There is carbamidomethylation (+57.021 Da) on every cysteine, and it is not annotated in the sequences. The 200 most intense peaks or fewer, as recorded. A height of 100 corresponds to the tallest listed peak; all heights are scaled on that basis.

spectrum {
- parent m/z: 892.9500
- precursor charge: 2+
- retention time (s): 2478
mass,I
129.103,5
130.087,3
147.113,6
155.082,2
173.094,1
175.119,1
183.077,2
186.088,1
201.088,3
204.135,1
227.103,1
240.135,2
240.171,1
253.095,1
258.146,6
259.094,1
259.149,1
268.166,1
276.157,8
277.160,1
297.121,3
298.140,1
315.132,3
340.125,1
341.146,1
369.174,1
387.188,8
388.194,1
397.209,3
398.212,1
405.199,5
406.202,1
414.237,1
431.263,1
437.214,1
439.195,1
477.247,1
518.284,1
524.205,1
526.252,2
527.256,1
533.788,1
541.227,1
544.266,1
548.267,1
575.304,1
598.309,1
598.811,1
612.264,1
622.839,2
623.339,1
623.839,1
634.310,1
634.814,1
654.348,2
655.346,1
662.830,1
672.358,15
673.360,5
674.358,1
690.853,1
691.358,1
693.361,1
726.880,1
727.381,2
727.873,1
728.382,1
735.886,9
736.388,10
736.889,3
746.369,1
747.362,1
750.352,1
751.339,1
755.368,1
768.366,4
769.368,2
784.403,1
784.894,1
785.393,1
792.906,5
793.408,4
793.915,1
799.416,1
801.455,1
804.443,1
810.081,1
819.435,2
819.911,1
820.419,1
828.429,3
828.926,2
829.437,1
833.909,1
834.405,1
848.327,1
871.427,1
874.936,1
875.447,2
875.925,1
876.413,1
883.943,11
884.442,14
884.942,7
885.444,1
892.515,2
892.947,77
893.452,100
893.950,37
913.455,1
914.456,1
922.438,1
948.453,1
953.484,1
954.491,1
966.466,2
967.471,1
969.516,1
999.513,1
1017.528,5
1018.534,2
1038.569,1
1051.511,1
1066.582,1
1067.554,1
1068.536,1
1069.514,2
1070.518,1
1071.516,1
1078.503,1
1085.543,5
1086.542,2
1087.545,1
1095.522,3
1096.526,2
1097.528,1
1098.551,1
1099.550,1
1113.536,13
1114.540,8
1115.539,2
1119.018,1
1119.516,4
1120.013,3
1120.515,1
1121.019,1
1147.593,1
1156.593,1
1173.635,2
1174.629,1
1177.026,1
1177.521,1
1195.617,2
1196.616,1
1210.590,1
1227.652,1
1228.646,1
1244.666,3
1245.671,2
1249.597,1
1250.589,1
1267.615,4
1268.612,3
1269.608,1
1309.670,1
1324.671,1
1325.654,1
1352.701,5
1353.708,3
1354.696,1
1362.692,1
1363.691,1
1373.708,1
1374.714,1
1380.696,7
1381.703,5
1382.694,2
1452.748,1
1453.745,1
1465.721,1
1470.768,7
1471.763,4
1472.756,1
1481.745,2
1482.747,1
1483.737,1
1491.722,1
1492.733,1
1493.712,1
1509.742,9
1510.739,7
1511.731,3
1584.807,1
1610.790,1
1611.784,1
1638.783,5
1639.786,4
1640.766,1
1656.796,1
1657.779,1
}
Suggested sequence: EANPEARPTFPGIEEK
Chance of being right: 99%
PTMs: none | Elemental formula: C78H121N21O27 | Error: +6.4 ppm | Intensity explained: 88% | Protein: Receptor-interacting serine/threonine-protein kinase 1 (RIPK1, Q13546) | Position in protein: 269-284 | Organism: Homo sapiens | Cleavage: one end was not made by the enzyme
Interpreted peaks: 893.452 prec++ iso1, 892.947 prec++, 893.950 prec++ iso2, 672.358 y6, 884.442 prec-NH3++, 1113.536 b10, 883.943 prec-H2O++, 736.388 y13++ iso1, 1509.742 b14, 735.886 y13++, 276.157 y2, 1114.540 b10 iso1, 387.188 y3-H2O, 1510.739 b14 iso1, 1380.696 b13, 884.942 prec-NH3++ iso1, 1470.768 y13, 258.146 y2-H2O, 147.113 y1, 405.199 y3, 1085.543 a10, 129.103 y1-H2O, 1638.783 b15, 1017.528 y9, 1381.703 b13 iso1, 1352.701 a13, 673.360 y6 iso1, 792.906 y14++, 1639.786 b15 iso1, 793.408 y14++ iso1, 1471.763 y13 iso1, 768.366 b7, 1267.615 b12, 130.087 y1-NH3, 1353.708 a13 iso1, 315.132 b3, 297.121 b3-H2O, 1268.612 b12 iso1, 736.889 y13++ iso2, 828.429 y15++, 1511.731 b14 iso2, 1244.666 y11, 397.209 internal-PGIE, 1095.522 b10-H2O, 201.088 b2, 828.926 y15++ iso1, 1481.745 a14, 1086.542 a10 iso1, 1018.534 y9 iso1, 526.252 internal-PGIEE, 1245.671 y11 iso1, 966.466 b9, 183.077 b2-H2O, 1096.526 b10-H2O iso1, 819.435 y7, 622.839 y11++, 654.348 y6-H2O, 1115.539 b10 iso2, 769.368 b7 iso1, 155.082 internal-PG, 1173.635 y10, 1382.694 b13 iso2, 1482.747 a14 iso1, 1472.756 y13 iso2, 1610.790 a15, 518.284 y4, 623.339 y11++ iso1, 793.915 y14++ iso2, 173.094 a2, 967.471 b9 iso1, 1611.784 a15 iso1, 227.103 internal-PE, 388.194 y3-H2O iso1, 268.166 internal-PGI, 1250.589 b12-NH3, 885.444 prec-NH3++ iso2, 1174.629 y10 iso1, 1491.722 b14-H2O, 1453.745 y13-NH3, 575.304 y5, 1373.708 y12, 655.346 y6-H2O iso1, 751.339 b7-NH3, 1249.597 b12-H2O, 1363.691 b13-H2O iso1, 277.160 y2 iso1, 750.352 b7-H2O, 1492.733 b14-H2O iso1, 406.202 y3 iso1, 1452.748 y13-H2O, 948.453 b9-H2O, 1362.692 b13-H2O, 674.358 y6 iso2, 1097.528 b10-H2O iso2, 755.368 b14++, 634.310 b12++, 298.140 internal-PEA, 541.227 b5, 612.264 b6, 726.880 y13-H2O++, 259.149 y2-H2O iso1, 1269.608 b12 iso2, 524.205 b5-NH3, 1374.714 y12 iso1, 1584.807 y14, 634.814 b12++ iso1, 623.839 y11++ iso2, 259.094 internal-EE, 548.267 b10-H2O++, 1227.652 y11-NH3, 527.256 internal-PGIEE iso1, 398.212 internal-PGIE iso1, 690.853 b13++, 186.088 internal-AN, 746.369 b14-H2O++, 691.358 b13++ iso1, 999.513 y9-H2O, 1087.545 a10 iso2, 1483.737 a14 iso2, 1210.590 b11, 1228.646 y11-NH3 iso1, 341.146 internal-NPE

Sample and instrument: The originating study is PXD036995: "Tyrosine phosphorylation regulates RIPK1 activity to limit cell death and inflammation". The sample was obtained from Homo sapiens. Experimental condition: strain: HEK293T; material: cells; genotype: overexpression of Flag-tagged human RIPK1; treatment: anti-Flag pull-down of Flag-RIPK1; extract: anti-Flag immunoprecipitate, in-gel tryptic digest. The digest was prepared with trypsin. The fragmentation method was HCD, and the measurements were made on Orbitrap Fusion.